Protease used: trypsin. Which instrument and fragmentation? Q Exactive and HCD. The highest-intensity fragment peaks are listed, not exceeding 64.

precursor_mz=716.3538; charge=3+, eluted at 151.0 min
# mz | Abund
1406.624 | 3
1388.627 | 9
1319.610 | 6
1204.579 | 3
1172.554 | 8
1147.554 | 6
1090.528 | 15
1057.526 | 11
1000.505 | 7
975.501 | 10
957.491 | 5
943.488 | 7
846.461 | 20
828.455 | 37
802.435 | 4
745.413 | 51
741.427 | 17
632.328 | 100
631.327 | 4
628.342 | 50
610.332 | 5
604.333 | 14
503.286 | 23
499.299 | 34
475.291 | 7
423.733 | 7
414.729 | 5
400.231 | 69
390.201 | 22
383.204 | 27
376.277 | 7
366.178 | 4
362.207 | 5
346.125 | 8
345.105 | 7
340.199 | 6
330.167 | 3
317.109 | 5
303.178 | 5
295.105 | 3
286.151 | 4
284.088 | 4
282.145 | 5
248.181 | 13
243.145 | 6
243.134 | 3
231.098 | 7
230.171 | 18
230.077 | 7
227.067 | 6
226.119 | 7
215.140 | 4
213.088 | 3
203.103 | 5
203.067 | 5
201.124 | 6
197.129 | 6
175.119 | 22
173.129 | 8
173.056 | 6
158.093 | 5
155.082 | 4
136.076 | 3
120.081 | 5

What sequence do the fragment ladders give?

The neutral mass is 2146.040 Da for the 3+ precursor at m/z 716.3538.

y ions, from the C-terminus, starting at water plus a proton (19.018):
y1 175.119: +156.101 = R
y 303.178: +128.059 = maybe Q, or A + G; order not shown
y 400.231: +97.053 = P
y 499.299: +99.068 = V
y 628.342: +129.043 = E
y 741.427: +113.085 = L/I
y 828.455: +87.028 = S
y 943.488: +115.033 = D
y 1000.505: +57.017 = G
y 1057.526: +57.021 = G
y 1172.554: +115.028 = D
Delta mass, final y ion to intact peptide (MH+): 974.49 = a gap of unknown composition

Here is the b series, read from the N-terminus and starting from a proton (1.007):
b1 390.201: +389.194 = C(+57.02) with the terminal +229.16
b2 503.286: +113.085 = L/I
b3 632.328: +129.042 = E
b4 745.413: +113.085 = L/I
b5 846.461: +101.048 = T
b6 975.501: +129.040 = E
b7 1090.528: +115.027 = D
b8 1147.554: +57.026 = G
b9 1204.579: +57.025 = G
b10 1319.610: +115.031 = D
b11 1406.624: +87.014 = S

Partial sequence: [+229.1629]-C[+57.0215]LELTEDGGDSLEVP<gap 128.059>R. L stands for leucine or isoleucine, which have the same mass.

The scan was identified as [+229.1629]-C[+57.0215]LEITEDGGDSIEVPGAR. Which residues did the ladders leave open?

128.059 = GA (calculated 128.059)
Calculated mass 2146.042 Da; observed 2146.040 Da.

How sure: 99%
Interpreted peaks:
- 155.082: PG internal
- 158.093: y1-NH3
- 173.056: DG internal
- 173.129: SI-CO internal
- 175.119: y1
- 197.129: VP internal
- 201.124: SI internal
- 203.067: DS internal
- 203.103: TE-CO internal
- 213.088: TE-H2O internal
- 215.140: IT internal
- 226.119: PGA internal
- 230.077: DGG internal
- 230.171: whole tag
- 231.098: TE internal
- 243.134: LE internal
- 286.151: y3-NH3
- 303.178: y3
- 317.109: GGDS internal
- 330.167: SIE internal
- 345.105: DGGD internal
- 346.125: TED internal
- 362.207: a1
- 383.204: y4-NH3
- 390.201: b1
- 400.231: y4
- 414.729: y8++
- 475.291: a2
- 499.299: y5
- 503.286: b2
- 604.333: a3
- 610.332: y6-H2O
- 628.342: y6
- 632.328: b3
- 741.427: y7
- 745.413: b4
- 828.455: y8
- 846.461: b5
- 943.488: y9
- 957.491: b6-H2O
- 975.501: b6
- 1000.505: y10
- 1057.526: y11
- 1090.528: b7
- 1147.554: b8
- 1172.554: y12
- 1204.579: b9
- 1319.610: b10
- 1388.627: b11-H2O
- 1406.624: b11